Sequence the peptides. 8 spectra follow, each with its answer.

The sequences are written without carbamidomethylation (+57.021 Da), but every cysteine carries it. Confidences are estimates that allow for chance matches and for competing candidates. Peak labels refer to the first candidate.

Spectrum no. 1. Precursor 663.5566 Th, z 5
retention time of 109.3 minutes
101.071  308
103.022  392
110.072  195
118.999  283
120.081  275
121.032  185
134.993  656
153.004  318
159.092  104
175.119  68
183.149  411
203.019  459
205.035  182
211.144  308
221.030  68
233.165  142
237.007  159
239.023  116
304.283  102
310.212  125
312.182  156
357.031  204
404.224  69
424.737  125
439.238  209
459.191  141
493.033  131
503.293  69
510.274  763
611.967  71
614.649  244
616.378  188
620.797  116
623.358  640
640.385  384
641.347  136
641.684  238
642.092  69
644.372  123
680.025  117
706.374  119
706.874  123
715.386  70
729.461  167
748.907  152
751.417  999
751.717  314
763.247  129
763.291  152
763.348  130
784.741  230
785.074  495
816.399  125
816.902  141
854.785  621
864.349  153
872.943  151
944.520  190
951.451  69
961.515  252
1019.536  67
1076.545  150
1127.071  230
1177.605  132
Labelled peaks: 175.119 y1+ +R; 404.224 y3+ +QT; 503.293 y4+ +V; 616.378 y5+ +L; 729.461 y6+ +I; 748.907 y12++; 961.515 y16++; 641.347 y16+++; 1076.545 y18++ +DD; 1127.071 y19++ +T; 751.717 y19+++; 784.741 y20+++ +V; 854.785 y22+++ +PL; 439.238 b4+; 510.274 b5+ +A; 623.358 b6+ +L; 751.417 b7+ +Q; 944.520 b9-NH3+; 310.212 internal PLV; 101.071 imm(Q); 110.072 imm(H); 641.684 y16+++ iso1; 785.074 y20+++ iso1
Candidates, best first:
- PPMIALQPLVTDDPTQVHHHQEVILVQTR isolated at M+1: 90%

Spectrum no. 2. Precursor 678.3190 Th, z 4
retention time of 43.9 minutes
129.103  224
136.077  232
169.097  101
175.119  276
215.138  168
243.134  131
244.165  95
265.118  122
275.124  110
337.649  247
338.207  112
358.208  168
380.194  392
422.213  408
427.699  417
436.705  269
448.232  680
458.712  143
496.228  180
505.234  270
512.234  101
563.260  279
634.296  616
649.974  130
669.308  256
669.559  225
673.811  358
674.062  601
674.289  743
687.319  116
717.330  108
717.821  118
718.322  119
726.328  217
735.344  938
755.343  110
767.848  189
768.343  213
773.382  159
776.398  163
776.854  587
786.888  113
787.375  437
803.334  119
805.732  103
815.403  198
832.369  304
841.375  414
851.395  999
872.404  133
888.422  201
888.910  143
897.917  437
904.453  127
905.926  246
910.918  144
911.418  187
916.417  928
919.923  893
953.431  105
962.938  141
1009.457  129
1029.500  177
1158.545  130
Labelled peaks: 175.119 y1+ +R; 448.232 y3+ +LC; 563.260 y4+ +D; 634.296 y5+ +A; 735.344 y6+ +T; 872.404 y7+ +H; 436.705 y7++; 1009.457 y8+ +H; 505.234 y8++; 669.308 y11++ +GRD; 726.328 y12++ +N; 776.854 y13++ +T; 841.375 y14++ +E; 897.917 y15++ +L; 243.134 b2+ +LE; 674.289 b5+ +RCD; 337.649 b5++; 787.375 b6+ +L; 916.417 b7+ +E; 458.712 b7++; 1029.500 b8+ +L; 1158.545 b9+ +E; 687.319 b11++ +TN; 851.395 b14++ +GRD; 919.923 b15++ +H; 717.330 y6-H2O+; 718.322 y6-NH3+; 427.699 y7-H2O++; 496.228 y8-H2O++; 717.821 y12-NH3++; 767.848 y13-H2O++; 768.343 y13-NH3++; 832.369 y14-H2O++; 888.910 y15-H2O++; 953.431 y16-H2O++; 910.918 b15-H2O++; 911.418 b15-NH3++; 215.138 a2+; 888.422 a7+; 673.811 p-H2O++++; 674.062 p-NH3++++; 275.124 internal HH
Candidates, best first:
- LERCDLELETNGRDHHTADLCR: 99%

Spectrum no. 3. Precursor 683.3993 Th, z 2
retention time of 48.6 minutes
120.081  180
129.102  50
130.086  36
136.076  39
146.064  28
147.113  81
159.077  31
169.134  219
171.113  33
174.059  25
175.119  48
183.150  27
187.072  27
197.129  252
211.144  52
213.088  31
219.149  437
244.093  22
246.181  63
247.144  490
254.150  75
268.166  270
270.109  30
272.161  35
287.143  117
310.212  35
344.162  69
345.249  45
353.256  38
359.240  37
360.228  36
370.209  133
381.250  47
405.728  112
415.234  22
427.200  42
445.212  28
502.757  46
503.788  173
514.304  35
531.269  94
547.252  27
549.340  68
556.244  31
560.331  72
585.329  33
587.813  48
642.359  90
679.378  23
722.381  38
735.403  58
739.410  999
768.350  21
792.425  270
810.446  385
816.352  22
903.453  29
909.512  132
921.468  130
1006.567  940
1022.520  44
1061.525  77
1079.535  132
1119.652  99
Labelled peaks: 175.119 y1+ +R; 359.240 y3+ +LA; 585.329 y5+ +PE; 642.359 y6+ +G; 739.410 y7+ +P; 370.209 y7++; 810.446 y8+ +A; 405.728 y8++; 909.512 y9+ +V; 1006.567 y10+ +P; 503.788 y10++; 1119.652 y11+ +L; 560.331 y11++; 247.144 b2+ +FV; 360.228 b3+ +L; 722.381 y7-NH3+; 219.149 a2+; 169.134 internal PV-CO; 171.113 internal VA; 183.150 internal LP-CO; 197.129 internal PV; 211.144 internal LP; 268.166 internal PVA; 310.212 internal VLP; 381.250 internal LPVA; 120.081 imm(F)
Candidates, best first:
- FVLPVAPGPELAR: 99%

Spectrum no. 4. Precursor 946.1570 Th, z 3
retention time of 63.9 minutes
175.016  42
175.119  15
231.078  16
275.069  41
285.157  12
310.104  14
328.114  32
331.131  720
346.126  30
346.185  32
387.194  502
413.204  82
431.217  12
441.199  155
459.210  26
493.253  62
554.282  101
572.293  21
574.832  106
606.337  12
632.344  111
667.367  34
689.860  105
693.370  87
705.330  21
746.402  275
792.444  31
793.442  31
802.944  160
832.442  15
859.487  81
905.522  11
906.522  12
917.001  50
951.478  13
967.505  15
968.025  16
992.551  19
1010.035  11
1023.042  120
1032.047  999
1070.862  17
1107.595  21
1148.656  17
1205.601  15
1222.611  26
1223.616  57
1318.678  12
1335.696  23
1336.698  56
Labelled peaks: 175.119 y1+ +R; 1148.656 y10+; 574.832 y10++; 632.344 y11++ +D; 689.860 y12++ +D; 746.402 y13++ +L; 802.944 y14++ +L; 859.487 y15++ +L; 917.001 y16++ +D; 1032.047 y18++ +ET; 832.442 y7-NH3+; 1023.042 y18-H2O++; 328.114 internal ETD-H2O; 346.126 internal ETD; 459.210 internal ETDL
Candidates, best first:
- DPTGAFGKETDLLLDDSLVSIFGNRR: 90%

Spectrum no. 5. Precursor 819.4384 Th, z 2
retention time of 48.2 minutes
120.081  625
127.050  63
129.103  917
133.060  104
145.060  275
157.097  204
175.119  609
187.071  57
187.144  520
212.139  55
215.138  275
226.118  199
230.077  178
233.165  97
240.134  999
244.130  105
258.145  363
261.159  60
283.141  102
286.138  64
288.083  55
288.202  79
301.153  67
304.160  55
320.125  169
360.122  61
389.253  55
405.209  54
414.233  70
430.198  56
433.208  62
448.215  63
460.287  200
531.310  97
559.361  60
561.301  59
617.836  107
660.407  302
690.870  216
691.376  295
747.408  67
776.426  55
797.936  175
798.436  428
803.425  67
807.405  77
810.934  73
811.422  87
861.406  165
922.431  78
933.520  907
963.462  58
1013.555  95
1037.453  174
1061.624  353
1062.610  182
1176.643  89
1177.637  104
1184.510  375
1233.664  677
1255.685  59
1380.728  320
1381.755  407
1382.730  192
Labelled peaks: 175.119 y1+ +R; 288.202 y2+ +L; 389.253 y3+ +T; 460.287 y4+ +A; 559.361 y5+ +V; 660.407 y6+ +T; 933.520 y8+ +LC; 1061.624 y9+ +K; 531.310 y9++; 1176.643 y10+ +D; 1233.664 y11+ +G; 1380.728 y12+ +F; 690.870 y12++; 747.408 y13++ +L; 145.060 b1+ +[+43.0058]-T; 258.145 b2+ +L; 405.209 b3+ +F; 240.134 b2-H2O+; 810.934 p-NH3++; 187.144 internal TL-CO; 215.138 internal TL; 233.165 internal LF-CO; 244.130 internal DK; 261.159 internal LF; 301.153 internal GDK; 320.125 internal FGD; 414.233 internal GDKL; 433.208 internal LFGD; 120.081 imm(F); 691.376 y12++ iso1; 1177.637 y10+ iso1
Candidates, best first:
- [+43.0058]-TLFGDKLCTVATLR: 99%

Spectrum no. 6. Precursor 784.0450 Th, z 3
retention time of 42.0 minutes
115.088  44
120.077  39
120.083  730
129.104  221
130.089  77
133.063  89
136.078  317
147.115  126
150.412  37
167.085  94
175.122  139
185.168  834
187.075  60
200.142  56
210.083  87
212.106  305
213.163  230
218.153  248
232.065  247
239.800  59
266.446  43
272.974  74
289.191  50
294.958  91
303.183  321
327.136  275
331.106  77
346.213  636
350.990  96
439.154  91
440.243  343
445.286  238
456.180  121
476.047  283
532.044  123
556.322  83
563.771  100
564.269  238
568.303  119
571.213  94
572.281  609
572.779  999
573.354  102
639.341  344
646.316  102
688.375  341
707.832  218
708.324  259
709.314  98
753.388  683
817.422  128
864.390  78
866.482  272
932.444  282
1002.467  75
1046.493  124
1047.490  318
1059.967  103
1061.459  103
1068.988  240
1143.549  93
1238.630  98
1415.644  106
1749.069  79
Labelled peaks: 147.115 y1+ +K; 218.153 y2+ +A; 289.191 y3+ +A; 346.213 y4+ +G; 445.286 y5+ +V; 688.375 y7+ +DQ; 817.422 y8+ +E; 932.444 y9+ +D; 1046.493 y10+ +N; 1143.549 y11+ +P; 572.281 y11++; 129.104 y1-H2O+; 130.089 y1-NH3+; 200.142 y2-H2O+; 556.322 y6-NH3+; 563.771 y11-NH3++; 327.136 internal PND; 456.180 internal PNDE; 120.083 imm(F); 136.078 imm(Y)
Candidates, best first:
- [+43.0058]-NLTIQRQYFPNDEDQVGAAK: 90%

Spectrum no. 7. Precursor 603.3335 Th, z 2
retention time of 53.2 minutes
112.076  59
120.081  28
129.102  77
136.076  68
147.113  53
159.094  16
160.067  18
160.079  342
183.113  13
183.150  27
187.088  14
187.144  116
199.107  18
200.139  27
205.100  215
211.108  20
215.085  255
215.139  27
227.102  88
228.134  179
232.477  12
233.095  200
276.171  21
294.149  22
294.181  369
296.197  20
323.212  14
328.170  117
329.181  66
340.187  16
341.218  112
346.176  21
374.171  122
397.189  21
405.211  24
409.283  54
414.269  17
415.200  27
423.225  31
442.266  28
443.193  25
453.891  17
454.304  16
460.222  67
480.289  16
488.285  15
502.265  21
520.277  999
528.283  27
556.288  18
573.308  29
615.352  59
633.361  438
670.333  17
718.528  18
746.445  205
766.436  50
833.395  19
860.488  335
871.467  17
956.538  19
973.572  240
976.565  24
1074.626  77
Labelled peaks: 147.113 y1+ +K; 294.181 y2+ +F; 423.225 y3+ +E; 520.277 y4+ +P; 633.361 y5+ +L; 746.445 y6+ +I; 860.488 y7+ +N; 973.572 y8+ +L; 1074.626 y9+ +T; 233.095 b2+ +MT; 346.176 b3+ +L; 460.222 b4+ +N; 573.308 b5+ +I; 129.102 y1-H2O+; 276.171 y2-H2O+; 405.211 y3-H2O+; 502.265 y4-H2O+; 615.352 y5-H2O+; 956.538 y8-NH3+; 215.085 b2-H2O+; 328.170 b3-H2O+; 443.193 b4-NH3+; 205.100 a2+; 187.144 internal TL-CO; 199.107 internal PE-CO; 200.139 internal LN-CO; 215.139 internal TL; 227.102 internal PE; 228.134 internal LN; 329.181 internal TLN; 340.187 internal LPE; 341.218 internal LNI; 374.171 internal PEF; 442.266 internal TLNI; 454.304 internal LNIL; 120.081 imm(F)
Candidates, best first:
- MTLNILPEFK: 99%

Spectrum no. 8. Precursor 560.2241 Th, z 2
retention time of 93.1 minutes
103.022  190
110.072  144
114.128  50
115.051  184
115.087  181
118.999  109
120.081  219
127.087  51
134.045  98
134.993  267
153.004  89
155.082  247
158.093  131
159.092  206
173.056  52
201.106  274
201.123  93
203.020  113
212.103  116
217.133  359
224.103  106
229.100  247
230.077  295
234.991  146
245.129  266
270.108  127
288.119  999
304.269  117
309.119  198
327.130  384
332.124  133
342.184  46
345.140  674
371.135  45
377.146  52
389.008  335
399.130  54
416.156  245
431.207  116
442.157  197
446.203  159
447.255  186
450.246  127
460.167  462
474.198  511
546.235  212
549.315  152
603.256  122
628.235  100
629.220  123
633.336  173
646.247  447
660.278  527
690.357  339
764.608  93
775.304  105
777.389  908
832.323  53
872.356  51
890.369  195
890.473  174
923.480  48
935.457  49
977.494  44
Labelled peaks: 134.045 y1+ +D; 288.119 y3+ +PG; 345.140 y4+ +G; 460.167 y5+ +D; 646.247 y6+ +W; 890.369 y8+ +PF; 115.051 b2+ +GG; 230.077 b3+ +D; 327.130 b4+ +P; 474.198 b5+ +F; 660.278 b6+ +W; 775.304 b7+ +D; 832.323 b8+ +G; 173.056 y2-H2O+; 270.108 y3-H2O+; 442.157 y5-H2O+; 628.235 y6-H2O+; 872.356 y8-H2O+; 309.119 b4-H2O+; 446.203 a5+; 127.087 internal GP-CO; 155.082 internal GP; 212.103 internal GPG; 217.133 internal PF-CO; 245.129 internal PF; 431.207 internal PFW; 546.235 internal DPFW; 603.256 internal PFWDG; 120.081 imm(F); 159.092 imm(W)
Candidates, best first:
- GGDPFWDGPGD: 99%

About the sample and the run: Species: Homo sapiens. The spectra were recorded with HCD fragmentation.